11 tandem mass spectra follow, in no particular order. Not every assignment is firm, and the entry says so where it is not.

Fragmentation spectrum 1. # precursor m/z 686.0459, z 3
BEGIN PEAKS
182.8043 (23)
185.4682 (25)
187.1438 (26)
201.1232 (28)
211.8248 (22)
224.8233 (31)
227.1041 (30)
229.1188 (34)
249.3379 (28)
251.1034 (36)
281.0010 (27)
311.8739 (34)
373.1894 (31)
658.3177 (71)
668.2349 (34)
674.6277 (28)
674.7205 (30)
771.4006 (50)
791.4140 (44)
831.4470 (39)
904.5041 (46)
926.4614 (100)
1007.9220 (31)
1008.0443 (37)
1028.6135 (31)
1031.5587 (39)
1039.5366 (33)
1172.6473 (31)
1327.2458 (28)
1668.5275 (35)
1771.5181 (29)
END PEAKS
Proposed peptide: IQIGQIPFQFILPEQER
Confidence: very likely
Formula: C96H150N24O26; Monoisotopic mass: 2055.1153 Da; Species: Saccharomyces cerevisiae; Residues the ladder does not order: I1-Q9, P13-R17
Assigned peaks: 658.3177 is y5 | 771.4006 is y6 | 1031.5587 is y8 | 1172.6473 is b10

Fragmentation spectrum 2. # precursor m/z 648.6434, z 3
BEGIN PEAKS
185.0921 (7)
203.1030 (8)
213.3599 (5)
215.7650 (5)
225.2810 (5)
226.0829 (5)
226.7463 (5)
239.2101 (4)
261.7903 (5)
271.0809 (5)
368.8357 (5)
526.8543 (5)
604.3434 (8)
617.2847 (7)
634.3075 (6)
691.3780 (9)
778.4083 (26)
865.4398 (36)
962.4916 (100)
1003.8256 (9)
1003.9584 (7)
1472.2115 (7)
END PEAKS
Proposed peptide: TTTASTASSSSPSSSSQTIR
Confidence: very likely
Formula: C75H130N24O36; Monoisotopic mass: 1942.9080 Da; Species: Saccharomyces cerevisiae; Residues the ladder does not order: T3-A7, S16-R20
Assigned peaks: 185.0921 is b2-H2O | 203.1030 is b2 | 604.3434 is y5 | 634.3075 is b7 | 691.3780 is y6 | 778.4083 is y7 | 865.4398 is y8 | 962.4916 is y9

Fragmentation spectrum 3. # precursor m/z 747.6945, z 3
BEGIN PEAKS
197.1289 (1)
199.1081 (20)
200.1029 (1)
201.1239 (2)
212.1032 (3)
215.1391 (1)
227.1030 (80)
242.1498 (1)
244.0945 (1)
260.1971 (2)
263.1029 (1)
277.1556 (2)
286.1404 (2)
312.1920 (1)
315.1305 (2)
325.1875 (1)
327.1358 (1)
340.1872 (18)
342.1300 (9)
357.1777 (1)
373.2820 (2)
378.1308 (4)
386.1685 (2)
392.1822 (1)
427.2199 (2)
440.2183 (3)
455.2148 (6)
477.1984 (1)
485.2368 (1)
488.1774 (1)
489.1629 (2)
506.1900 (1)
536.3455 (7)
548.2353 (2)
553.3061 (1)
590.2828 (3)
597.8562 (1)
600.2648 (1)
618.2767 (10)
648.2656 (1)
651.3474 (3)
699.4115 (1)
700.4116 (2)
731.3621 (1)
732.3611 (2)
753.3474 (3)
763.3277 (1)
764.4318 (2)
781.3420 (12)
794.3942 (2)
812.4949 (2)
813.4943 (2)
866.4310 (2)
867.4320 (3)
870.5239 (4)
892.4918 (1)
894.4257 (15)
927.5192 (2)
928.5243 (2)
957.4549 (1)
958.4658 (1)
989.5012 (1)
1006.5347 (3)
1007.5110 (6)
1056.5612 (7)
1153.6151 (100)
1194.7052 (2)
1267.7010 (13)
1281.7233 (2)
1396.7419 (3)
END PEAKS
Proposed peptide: SLSGADDEFEAINQIFETVR
Confidence: very likely
Formula: C97H149N25O36; Monoisotopic mass: 2240.0597 Da; Species: Saccharomyces cerevisiae; Residues the ladder does not order: S1-L2, S3-I12, F16-R20
Assigned peaks: 201.1239 is b2 | 651.3474 is y5 | 764.4318 is y6 | 892.4918 is y7 | 989.5012 is y8-NH3 | 1006.5347 is y8

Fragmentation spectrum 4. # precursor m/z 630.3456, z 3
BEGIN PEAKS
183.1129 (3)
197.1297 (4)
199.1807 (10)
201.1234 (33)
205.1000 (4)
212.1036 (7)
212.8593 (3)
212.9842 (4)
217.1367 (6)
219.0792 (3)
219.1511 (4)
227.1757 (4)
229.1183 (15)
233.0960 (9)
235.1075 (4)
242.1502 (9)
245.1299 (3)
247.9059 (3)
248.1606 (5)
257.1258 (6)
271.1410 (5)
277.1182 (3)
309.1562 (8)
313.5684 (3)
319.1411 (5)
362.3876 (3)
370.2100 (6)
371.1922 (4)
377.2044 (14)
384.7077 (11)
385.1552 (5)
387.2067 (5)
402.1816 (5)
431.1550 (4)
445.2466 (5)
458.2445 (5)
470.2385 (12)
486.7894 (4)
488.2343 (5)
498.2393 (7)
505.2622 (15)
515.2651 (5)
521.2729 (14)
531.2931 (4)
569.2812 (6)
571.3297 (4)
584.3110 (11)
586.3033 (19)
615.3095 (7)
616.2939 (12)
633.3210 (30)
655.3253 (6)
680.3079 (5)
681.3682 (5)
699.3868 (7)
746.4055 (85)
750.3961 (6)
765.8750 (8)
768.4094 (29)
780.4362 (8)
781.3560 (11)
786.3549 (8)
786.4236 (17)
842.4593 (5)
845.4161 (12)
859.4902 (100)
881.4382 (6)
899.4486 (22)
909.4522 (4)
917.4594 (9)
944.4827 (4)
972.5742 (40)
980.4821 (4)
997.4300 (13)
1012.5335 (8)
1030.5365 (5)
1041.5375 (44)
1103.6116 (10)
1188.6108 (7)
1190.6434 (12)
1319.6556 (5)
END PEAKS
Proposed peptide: QAAMIALSMILIQQTEK
Confidence: near certain
Formula: C82H145N21O25S2; Monoisotopic mass: 1888.0162 Da; Species: Saccharomyces cerevisiae; Residues the ladder does not order: Q1-A3, T15-K17
Assigned peaks: 183.1129 is int LS-H2O | 199.1807 is int IL-CO | 201.1234 is int LS | 217.1367 is int MI-CO | 219.0792 is int SM | 227.1757 is int IL | 242.1502 is int IQ | 245.1299 is int MI | 257.1258 is int QQ | 271.1410 is b3 | 370.2100 is int IQQ | 377.2044 is y3 | 385.1552 is b4-NH3 | 387.2067 is int AAMI | 402.1816 is b4 | 445.2466 is int LSMI | 486.7894 is y8++ | 488.2343 is y4-NH3 | 498.2393 is b5-NH3 | 505.2622 is y4 | 515.2651 is b5 | 569.2812 is b6-NH3 | 586.3033 is b6 | 615.3095 is y5-H2O | 616.2939 is y5-NH3 | 633.3210 is y5 | 699.3868 is b7 | 746.4055 is y6 | 768.4094 is b8-H2O | 786.4236 is b8 | 842.4593 is y7-NH3 | 859.4902 is y7 | 899.4486 is b9-H2O | 917.4594 is b9 | 972.5742 is y8 | 1012.5335 is b10-H2O | 1030.5365 is b10 | 1103.6116 is y9 | 1190.6434 is y10

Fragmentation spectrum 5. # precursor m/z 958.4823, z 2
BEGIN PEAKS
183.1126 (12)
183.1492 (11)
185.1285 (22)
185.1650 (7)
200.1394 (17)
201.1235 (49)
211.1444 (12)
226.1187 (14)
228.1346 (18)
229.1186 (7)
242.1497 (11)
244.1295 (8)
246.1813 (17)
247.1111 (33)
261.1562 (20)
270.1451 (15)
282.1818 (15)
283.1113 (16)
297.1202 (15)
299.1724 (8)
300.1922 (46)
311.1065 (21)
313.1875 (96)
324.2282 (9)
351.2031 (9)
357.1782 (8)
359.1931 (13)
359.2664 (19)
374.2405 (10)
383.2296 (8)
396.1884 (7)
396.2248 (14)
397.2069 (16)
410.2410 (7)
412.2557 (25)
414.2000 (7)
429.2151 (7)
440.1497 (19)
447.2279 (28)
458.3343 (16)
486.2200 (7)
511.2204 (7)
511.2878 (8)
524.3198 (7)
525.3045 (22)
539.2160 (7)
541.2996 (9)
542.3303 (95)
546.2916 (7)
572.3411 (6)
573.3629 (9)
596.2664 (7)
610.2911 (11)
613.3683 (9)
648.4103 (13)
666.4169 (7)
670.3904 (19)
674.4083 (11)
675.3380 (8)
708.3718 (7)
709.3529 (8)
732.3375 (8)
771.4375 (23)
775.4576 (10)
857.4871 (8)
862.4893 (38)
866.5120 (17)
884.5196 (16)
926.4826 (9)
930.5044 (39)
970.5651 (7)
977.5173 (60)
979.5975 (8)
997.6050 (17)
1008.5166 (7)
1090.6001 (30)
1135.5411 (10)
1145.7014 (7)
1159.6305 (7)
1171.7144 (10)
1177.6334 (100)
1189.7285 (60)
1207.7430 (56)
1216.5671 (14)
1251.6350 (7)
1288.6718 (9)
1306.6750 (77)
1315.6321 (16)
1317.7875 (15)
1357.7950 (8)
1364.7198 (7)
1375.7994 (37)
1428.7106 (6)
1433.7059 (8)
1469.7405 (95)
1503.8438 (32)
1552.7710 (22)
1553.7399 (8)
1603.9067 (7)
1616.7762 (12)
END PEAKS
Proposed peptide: SLVM(+15.99)YESLDSTTDVIVK
Confidence: near certain
Formula: C83H138N18O31S; Monoisotopic mass: 1914.9496 Da; Species: Saccharomyces cerevisiae; Residues the ladder does not order: S1-L2, V16-K17
Assigned peaks: 183.1126 is b2-H2O | 201.1235 is b2 | 246.1813 is y2 | 282.1818 is b3-H2O | 300.1922 is b3 | 359.2664 is y3 | 383.2296 is b4-CH4SO | 429.2151 is b4-H2O | 440.1497 is int M(+15.99)YE | 447.2279 is b4 | 458.3343 is y4 | 539.2160 is int VM(+15.99)YE | 546.2916 is b5-CH4SO | 573.3629 is y5 | 610.2911 is b5 | 674.4083 is y6 | 675.3380 is b6-CH4SO | 775.4576 is y7 | 862.4893 is y8 | 926.4826 is prec-CH4SO++ | 977.5173 is y9 | 1090.6001 is y10 | 1159.6305 is y11-H2O | 1177.6334 is y11 | 1288.6718 is y12-H2O | 1306.6750 is y12 | 1469.7405 is y13 | 1552.7710 is y14-CH4SO | 1616.7762 is y14

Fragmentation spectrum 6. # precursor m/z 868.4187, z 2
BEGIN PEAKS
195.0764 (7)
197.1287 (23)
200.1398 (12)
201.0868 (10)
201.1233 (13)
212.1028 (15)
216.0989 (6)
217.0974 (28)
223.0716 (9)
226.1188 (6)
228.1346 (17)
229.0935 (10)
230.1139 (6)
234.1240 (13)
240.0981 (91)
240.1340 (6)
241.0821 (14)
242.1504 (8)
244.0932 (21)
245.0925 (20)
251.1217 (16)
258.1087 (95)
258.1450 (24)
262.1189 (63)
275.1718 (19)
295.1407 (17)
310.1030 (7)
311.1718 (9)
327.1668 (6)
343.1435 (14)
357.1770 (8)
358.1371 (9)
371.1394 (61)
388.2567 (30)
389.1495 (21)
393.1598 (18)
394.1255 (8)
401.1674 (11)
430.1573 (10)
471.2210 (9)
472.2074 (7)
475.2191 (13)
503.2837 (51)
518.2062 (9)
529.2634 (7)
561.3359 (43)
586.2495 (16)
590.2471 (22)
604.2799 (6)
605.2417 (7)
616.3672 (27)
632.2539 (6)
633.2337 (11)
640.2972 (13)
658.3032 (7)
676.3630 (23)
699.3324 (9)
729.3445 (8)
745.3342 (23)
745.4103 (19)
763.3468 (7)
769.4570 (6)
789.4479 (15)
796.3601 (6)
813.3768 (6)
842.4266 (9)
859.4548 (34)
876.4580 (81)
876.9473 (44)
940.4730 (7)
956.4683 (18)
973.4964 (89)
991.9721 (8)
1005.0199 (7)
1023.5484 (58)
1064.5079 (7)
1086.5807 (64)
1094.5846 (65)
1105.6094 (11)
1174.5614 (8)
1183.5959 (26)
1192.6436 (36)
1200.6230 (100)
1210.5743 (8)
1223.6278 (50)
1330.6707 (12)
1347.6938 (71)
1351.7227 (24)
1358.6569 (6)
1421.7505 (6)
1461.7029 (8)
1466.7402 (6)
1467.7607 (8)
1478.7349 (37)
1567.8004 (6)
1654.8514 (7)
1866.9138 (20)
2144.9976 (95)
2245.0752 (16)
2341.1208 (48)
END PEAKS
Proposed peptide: EQMFNLNNELDLQK
Confidence: near certain
Formula: C74H118N20O26S; Monoisotopic mass: 1734.8247 Da; Species: Saccharomyces cerevisiae; Residues the ladder does not order: E1-Q2, Q13-K14
Assigned peaks: 200.1398 is int NL-CO | 216.0989 is int NE-CO | 228.1346 is int NL | 229.0935 is int NN | 230.1139 is a2 | 234.1240 is int FN-CO | 240.0981 is b2-H2O | 241.0821 is b2-NH3 | 242.1504 is int LQ | 244.0932 is int NE | 258.1087 is b2 | 258.1450 is y2-NH3 | 262.1189 is int FN | 275.1718 is y2 | 357.1770 is int NEL | 358.1371 is int NNE | 371.1394 is b3-H2O | 388.2567 is y3 | 389.1495 is b3 | 393.1598 is int MFN | 471.2210 is int LNNE | 472.2074 is int NELD | 503.2837 is y4 | 518.2062 is b4-H2O | 616.3672 is y5 | 632.2539 is b5-H2O | 633.2337 is b5-NH3 | 745.3342 is b6-H2O | 745.4103 is y6 | 763.3468 is b6 | 842.4266 is y7-NH3 | 859.4548 is y7 | 956.4683 is y8-NH3 | 973.4964 is y8 | 1086.5807 is y9 | 1183.5959 is y10-NH3 | 1200.6230 is y10 | 1330.6707 is y11-NH3 | 1347.6938 is y11 | 1461.7029 is y12-NH3 | 1478.7349 is y12

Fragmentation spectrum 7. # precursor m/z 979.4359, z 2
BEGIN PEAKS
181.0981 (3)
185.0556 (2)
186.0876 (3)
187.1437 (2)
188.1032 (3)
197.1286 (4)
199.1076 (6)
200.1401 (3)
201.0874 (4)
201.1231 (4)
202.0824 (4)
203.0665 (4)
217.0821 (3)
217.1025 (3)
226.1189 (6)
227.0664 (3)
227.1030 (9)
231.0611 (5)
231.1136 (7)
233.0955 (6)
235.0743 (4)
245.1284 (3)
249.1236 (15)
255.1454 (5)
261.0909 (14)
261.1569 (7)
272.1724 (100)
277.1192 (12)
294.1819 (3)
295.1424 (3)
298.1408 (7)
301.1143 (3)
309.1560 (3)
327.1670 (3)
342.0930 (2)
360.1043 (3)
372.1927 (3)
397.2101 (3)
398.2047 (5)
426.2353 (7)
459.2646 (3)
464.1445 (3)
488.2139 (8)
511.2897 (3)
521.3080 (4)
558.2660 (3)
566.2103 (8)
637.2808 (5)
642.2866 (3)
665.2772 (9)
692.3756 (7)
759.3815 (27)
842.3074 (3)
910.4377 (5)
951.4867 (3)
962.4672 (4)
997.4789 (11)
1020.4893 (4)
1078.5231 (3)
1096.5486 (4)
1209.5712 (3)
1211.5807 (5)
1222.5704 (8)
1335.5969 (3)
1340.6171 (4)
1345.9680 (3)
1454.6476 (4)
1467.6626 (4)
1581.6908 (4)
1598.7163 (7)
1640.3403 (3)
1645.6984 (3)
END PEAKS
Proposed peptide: MEVGSNEDVSSMGNFINK
Confidence: near certain
Formula: C80H128N22O31S2; Monoisotopic mass: 1956.8557 Da; Species: Saccharomyces cerevisiae; Residues the ladder does not order: M1-E2, G4-S5, S11-M12, G13-N14, F15-I16, N17-K18
Assigned peaks: 233.0955 is a2 | 261.0909 is b2 | 261.1569 is y2 | 521.3080 is y4 | 692.3756 is y6 | 910.4377 is y8 | 997.4789 is y9 | 1078.5231 is y10-H2O | 1096.5486 is y10 | 1211.5807 is y11 | 1340.6171 is y12 | 1454.6476 is y13 | 1581.6908 is y15-NH3 | 1598.7163 is y15

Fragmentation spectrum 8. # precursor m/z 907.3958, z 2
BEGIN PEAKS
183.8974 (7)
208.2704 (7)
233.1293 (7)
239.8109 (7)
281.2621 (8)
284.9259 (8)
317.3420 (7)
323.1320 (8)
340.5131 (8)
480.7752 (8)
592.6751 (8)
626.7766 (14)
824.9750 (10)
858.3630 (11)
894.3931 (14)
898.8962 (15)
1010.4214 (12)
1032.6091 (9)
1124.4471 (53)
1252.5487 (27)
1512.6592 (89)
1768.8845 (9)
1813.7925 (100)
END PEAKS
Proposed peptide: VSDPYKDDQSNESSSR
Confidence: very likely
Formula: C72H112N22O33; Monoisotopic mass: 1812.7762 Da; Species: Saccharomyces cerevisiae; Residues the ladder does not order: V1-D3, P4-Y5, Q9-R16
Assigned peaks: 626.7766 is y11++ | 894.3931 is y8 | 1124.4471 is y10 | 1252.5487 is y11 | 1512.6592 is y13 | 1813.7925 is prec

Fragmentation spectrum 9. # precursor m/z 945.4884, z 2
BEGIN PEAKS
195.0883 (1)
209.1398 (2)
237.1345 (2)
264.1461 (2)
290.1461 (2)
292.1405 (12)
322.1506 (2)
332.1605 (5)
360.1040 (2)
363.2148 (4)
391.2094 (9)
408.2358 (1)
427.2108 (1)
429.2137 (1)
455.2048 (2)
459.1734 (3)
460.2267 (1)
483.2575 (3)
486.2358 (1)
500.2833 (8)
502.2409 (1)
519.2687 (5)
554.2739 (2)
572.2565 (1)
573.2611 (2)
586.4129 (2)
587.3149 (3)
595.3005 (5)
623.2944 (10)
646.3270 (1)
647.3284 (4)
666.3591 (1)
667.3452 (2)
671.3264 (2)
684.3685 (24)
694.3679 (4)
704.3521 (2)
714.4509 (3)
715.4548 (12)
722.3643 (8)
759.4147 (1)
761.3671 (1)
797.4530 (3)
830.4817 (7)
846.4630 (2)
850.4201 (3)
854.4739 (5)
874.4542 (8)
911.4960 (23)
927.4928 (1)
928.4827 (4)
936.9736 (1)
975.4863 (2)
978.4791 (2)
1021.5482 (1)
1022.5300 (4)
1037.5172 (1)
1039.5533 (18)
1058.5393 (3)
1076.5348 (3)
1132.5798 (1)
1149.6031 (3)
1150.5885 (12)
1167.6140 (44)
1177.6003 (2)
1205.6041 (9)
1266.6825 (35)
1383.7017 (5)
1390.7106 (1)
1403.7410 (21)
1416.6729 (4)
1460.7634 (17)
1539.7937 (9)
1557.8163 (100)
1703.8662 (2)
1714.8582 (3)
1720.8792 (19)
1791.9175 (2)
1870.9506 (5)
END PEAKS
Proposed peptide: QHQVQTQQQRQIPDR
Confidence: likely
Assigned peaks: 290.1461 is y2 | 483.2575 is y4-NH3 | 500.2833 is y4 | 694.3679 is a6 | 704.3521 is b6-H2O | 722.3643 is b6 | 850.4201 is b7 | 936.9736 is prec-NH3++ | 978.4791 is b8 | 1150.5885 is y9-H2O | 1390.7106 is b11

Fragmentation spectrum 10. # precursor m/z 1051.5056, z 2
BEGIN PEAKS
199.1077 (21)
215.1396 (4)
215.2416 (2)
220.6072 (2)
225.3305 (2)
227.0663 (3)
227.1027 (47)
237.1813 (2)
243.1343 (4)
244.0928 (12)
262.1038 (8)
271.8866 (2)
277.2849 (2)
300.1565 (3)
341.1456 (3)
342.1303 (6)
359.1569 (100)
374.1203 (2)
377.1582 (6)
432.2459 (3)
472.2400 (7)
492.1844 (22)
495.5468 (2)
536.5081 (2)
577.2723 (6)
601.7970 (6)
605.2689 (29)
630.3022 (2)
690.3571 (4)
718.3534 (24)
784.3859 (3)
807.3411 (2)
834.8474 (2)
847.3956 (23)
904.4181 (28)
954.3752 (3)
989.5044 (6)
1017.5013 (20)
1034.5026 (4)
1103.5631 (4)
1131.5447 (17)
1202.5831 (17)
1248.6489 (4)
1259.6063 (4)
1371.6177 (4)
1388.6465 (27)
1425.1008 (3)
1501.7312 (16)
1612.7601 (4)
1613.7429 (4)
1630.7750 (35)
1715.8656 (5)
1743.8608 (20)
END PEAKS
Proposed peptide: AASEIMNNLPM(+15.99)HSLDSSLR
Confidence: toss-up
Assigned peaks: 341.1456 is b4-H2O | 359.1569 is b4 | 472.2400 is b5 | 1612.7601 is y14-H2O | 1613.7429 is y14-NH3 | 1630.7750 is y14 | 1743.8608 is y15

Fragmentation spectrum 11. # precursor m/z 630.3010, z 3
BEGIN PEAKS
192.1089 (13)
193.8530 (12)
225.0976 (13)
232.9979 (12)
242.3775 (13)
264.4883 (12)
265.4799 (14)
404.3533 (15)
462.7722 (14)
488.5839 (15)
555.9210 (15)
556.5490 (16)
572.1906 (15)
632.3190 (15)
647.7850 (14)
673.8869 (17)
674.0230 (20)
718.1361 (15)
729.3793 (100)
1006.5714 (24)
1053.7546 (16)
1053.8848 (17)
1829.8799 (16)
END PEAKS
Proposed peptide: KNEDTTTQNGAPDDAAIK
Confidence: toss-up
Assigned peaks: 632.3190 is y6 | 729.3793 is y7

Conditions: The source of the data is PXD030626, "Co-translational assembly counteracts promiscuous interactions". The sample is from Saccharomyces cerevisiae. Proteolysis: trypsin. Acquisition instrument: Orbitrap Fusion Lumos. Note that fragments of known charge are reported as if singly charged.